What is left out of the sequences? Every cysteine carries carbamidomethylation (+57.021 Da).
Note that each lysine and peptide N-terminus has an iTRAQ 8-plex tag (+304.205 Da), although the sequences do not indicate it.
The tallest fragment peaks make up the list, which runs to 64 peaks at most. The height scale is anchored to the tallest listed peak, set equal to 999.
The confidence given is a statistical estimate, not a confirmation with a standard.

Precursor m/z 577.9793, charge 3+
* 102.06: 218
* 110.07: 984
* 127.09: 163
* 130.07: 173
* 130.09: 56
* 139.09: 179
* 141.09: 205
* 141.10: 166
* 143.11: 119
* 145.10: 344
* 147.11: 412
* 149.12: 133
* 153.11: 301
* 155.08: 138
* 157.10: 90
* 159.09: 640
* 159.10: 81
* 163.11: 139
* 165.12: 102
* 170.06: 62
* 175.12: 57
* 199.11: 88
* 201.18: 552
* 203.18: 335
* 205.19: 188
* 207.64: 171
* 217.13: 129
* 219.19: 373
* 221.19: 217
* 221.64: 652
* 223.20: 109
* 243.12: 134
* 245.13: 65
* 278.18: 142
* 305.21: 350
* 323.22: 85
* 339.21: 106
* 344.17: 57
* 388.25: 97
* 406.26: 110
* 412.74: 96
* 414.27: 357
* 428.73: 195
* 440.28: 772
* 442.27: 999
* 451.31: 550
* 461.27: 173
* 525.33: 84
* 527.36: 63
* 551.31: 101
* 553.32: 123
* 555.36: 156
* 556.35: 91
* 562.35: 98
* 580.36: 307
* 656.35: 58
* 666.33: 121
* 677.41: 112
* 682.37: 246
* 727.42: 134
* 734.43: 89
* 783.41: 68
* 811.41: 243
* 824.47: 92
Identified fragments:
- 451.31: y1
- 580.36: y2
- 727.42: y3
- 824.47: y4
- 412.74: y4^2+
- 461.27: y5^2+
- 406.26: b1
- 553.32: b2
- 682.37: b3
- 811.41: b4
- 562.35: y2-18
- 525.33: a2
- 783.41: a4
- 102.06: E immonium
- 305.21: whole tag
Proposed sequence: TFEEPPFEK
Chance of being right: 90%
Runners-up: none in contention
Mods: only the fixed ones
Elemental formula: C67[13C]14H122N16[15N]2O23
Error: -10.4 ppm
Matched intensity: 21%
Cleavages seen: 8 of 8
Measured neutral mass: 1730.916 Da

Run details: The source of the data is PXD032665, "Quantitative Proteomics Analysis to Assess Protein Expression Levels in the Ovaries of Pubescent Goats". Sample: Capra hircus. Experimental condition: strain: Anhui white goat; material: ovary; itraq mix: prepubertal and pubertal ovaries. The digest was prepared with trypsin. MS instrument: Q Exactive HF.